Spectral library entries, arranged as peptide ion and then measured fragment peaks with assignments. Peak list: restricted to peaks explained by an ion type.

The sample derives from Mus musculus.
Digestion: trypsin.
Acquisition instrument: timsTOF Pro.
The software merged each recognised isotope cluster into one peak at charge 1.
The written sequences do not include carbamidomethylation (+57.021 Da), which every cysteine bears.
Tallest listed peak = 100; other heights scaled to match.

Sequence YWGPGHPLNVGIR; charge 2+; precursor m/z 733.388
(322.1549,10) = a2+; (651.8557,8) = y12++; (670.3057,20) = a6+; (671.4199,21) = y6+; (698.3041,41) = b6+;
(768.4711,72) = y7+; (905.5278,6) = y8+; (1059.6035,23) = y10+; (1116.6270,100) = y11+
Chance of being right: 99%